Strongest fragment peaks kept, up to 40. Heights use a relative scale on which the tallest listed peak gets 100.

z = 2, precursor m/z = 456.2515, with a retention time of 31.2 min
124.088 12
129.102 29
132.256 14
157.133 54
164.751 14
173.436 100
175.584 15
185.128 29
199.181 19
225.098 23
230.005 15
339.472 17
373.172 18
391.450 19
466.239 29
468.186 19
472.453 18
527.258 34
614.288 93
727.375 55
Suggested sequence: ALLSHQDK
Est. probability: 0.90
PTMs: none
Monoisotopic mass: 910.4872 Da
Error: +1.3 ppm
Intensity explained: 61%
Bonds covered: 3 of 7
Stretches of unproven order: A1-L2, H5-K8
What each peak is: 129.102 [y1-H2O], 157.133 [a2], 185.128 [b2], 225.098 [int. SH], 373.172 [y3-NH3], 466.239 [int. LSHQ], 468.186 [int. SHQD], 527.258 [y4], 614.288 [y5], 727.375 [y6]

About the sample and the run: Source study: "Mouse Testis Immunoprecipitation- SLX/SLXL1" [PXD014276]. The sample was obtained from Mus musculus. Sample conditions: material: testis lysate; treatment: SLX/SLXL1 antibody immunoprecipitation. The sample was digested using trypsin. The fragments were produced by HCD.